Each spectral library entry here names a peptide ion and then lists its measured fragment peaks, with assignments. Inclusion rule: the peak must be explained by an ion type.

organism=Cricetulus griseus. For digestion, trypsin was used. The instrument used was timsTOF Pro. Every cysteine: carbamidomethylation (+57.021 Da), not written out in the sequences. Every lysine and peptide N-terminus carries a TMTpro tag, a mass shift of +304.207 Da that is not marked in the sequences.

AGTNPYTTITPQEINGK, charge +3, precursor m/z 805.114
136.077 10 immonium Y
313.148 4 TNP internal
376.252 4 b1
433.272 4 b2
451.316 5 y1
508.341 17 y2
534.321 5 b3
605.364 6 y3-NH3
620.370 5 a4
622.383 33 y3
648.360 100 b4
735.466 17 y4
864.513 14 y5
880.482 13 a6
908.477 15 b6
991.525 13 b7-H2O
1009.531 12 b7
1089.620 52 y7
1092.572 16 b8-H2O
1110.573 8 b8
1190.671 4 y8
1324.708 10 b10
Estimated probability: 99%

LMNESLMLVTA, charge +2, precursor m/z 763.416
104.054 15 immonium M
191.106 12 y2
418.300 18 b1
549.337 21 b2
663.378 15 b3
792.426 30 b4
861.445 100 b5-H2O
879.455 93 b5
974.523 38 b6-H2O
992.541 62 b6
1123.582 31 b7
Estimated probability: 99%

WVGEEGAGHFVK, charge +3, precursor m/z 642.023
110.072 100 immonium H
159.090 43 immonium W
342.158 5 GHF internal
451.320 16 y1
463.300 8 a1
491.290 11 b1
550.387 19 y2
562.360 5 a2
590.364 11 b2
647.378 14 b3
697.453 22 y3
748.429 4 a4
776.426 13 b4
834.509 3 y4
905.471 7 b5
944.477 2 b6-H2O
962.491 9 b6
1005.527 3 a7
1033.528 10 b7
1090.549 16 b8
1227.604 3 b9
1433.776 4 y11
Estimated probability: 99%